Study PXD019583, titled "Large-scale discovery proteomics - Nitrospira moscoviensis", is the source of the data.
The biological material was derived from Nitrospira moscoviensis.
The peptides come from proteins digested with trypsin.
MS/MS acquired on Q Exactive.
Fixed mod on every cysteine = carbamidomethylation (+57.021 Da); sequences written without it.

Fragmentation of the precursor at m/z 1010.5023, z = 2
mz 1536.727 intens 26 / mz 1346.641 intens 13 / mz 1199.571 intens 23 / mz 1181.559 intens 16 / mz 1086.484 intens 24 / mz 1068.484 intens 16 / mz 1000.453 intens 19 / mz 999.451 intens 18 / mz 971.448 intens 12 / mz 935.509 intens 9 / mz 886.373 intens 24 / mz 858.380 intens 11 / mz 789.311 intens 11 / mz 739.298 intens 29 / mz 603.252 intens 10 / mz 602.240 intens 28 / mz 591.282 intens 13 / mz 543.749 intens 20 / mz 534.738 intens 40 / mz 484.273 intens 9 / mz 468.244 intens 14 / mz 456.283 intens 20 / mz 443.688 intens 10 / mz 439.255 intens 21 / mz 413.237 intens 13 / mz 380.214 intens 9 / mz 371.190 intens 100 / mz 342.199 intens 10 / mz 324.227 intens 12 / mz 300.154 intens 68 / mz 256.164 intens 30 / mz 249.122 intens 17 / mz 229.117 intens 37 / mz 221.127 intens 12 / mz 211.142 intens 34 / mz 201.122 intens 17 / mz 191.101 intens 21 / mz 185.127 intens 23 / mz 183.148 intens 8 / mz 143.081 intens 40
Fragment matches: 143.081: b2 | 191.101: y2 | 256.164: b3 | 300.154: internal ALD | 342.199: internal LDL | 371.190: b4 | 413.237: internal ALDL | 439.255: internal LDLP | 484.273: b5 | 602.240: internal PPEYD | 739.298: internal PPEYDH | 789.311: internal PEYDHF | 1536.727: y13
Best match: AALDLPPEYDHFLSLFTA
Match confidence: 90%
Also possible: none found
Modifications: none; Precursor error: -4.4 ppm; Explained intensity: 46%; Cleavages seen: 5 of 17; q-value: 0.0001; Source protein: Uncharacterized protein (NITMOv2_0428, A0A0K2G7L1); Residues: 97-114; Organism: Nitrospira moscoviensis; Measured neutral mass: 2018.990 Da; Residues the ladder does not order: P6-F16, T17-A18